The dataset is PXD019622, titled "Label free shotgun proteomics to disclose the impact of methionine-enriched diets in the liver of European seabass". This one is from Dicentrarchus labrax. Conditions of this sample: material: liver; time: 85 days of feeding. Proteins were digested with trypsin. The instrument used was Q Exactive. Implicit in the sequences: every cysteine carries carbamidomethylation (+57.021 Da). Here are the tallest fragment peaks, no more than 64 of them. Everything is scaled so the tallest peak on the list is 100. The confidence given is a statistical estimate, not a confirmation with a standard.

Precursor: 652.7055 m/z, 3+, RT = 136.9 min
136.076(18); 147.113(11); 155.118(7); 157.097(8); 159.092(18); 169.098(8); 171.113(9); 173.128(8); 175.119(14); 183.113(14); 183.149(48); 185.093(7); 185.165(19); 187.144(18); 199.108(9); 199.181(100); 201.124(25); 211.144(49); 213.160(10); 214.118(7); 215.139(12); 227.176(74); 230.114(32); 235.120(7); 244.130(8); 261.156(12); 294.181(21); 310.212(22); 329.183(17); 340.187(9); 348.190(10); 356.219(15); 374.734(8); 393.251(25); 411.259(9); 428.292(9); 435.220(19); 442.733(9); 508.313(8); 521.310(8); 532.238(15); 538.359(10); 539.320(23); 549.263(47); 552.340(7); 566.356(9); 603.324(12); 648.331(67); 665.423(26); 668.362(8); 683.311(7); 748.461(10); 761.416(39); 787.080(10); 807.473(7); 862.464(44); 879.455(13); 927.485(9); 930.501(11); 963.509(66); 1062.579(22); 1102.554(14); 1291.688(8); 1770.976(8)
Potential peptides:
1. LLEPLVTQVTTLVNSSNK (confidence 0.99)
Modifications: none
Calculated mass: 1955.0939 Da
Error: +0.4 ppm
Backbone bonds with an ion: 14 of 17
Stretches of unproven order: P4-L5, T7-Q8
Peak annotations: 147.11 [y(1)], 173.13 [int(VT-CO)], 183.11 [int(VT-H2O)], 183.15 [int(PL-CO)], 185.17 [int(LV-CO)], 187.14 [int(TL-CO)], 199.18 [a(2)], 201.12 [int(VT)], 211.14 [int(PL)], 213.16 [int(LV)], 214.12 [int(VN)], 215.14 [int(TL)], 227.18 [b(2)], 230.11 [int(TQ)], 244.13 [y(2)-NH3], 261.16 [y(2)], 310.21 [int(PLV)], 329.18 [int(VTQ)], 340.19 [int(LEP)], 348.19 [y(3)], 356.22 [b(3)], 411.26 [int(PLVT)], 435.22 [y(4)], 532.24 [y(5)-NH3], 538.36 [a(5)], 539.32 [int(PLVTQ)], 549.26 [y(5)], 566.36 [b(5)], 648.33 [y(6)], 665.42 [b(6)], 748.46 [b(7)-H2O], 761.42 [y(7)], 862.46 [y(8)], 963.51 [y(9)], 1062.58 [y(10)], 1291.69 [y(12)]